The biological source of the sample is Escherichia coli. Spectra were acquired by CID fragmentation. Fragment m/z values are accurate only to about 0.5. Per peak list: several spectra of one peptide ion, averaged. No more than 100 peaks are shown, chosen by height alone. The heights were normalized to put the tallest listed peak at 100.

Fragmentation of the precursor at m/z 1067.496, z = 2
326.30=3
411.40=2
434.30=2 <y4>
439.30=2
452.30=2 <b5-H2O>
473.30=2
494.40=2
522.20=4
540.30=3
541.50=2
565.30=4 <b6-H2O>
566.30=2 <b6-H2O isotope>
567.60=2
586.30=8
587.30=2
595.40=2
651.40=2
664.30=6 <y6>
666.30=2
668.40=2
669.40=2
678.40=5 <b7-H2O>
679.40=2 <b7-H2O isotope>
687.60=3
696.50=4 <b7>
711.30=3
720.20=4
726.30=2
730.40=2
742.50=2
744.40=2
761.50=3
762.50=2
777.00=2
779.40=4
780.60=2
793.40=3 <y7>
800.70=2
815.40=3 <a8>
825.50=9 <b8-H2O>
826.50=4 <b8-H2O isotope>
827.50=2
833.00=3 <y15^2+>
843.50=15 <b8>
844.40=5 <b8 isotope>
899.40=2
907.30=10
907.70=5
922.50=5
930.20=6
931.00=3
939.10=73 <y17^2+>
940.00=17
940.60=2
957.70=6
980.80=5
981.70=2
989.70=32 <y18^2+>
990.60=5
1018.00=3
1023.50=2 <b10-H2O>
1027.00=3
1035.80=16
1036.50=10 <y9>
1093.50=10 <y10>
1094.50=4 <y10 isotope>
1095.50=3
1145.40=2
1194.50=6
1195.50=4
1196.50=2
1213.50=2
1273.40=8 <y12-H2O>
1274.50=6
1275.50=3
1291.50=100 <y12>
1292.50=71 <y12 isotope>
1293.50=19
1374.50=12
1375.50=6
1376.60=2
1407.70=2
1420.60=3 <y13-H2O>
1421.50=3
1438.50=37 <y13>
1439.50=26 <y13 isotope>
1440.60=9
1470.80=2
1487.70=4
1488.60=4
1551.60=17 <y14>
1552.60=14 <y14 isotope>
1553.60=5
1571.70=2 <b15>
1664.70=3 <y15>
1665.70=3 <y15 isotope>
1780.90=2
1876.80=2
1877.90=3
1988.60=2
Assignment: GVTPDIIM[Oxidation]PTGNEETETGEK (99%)
PTMs: oxidation on M8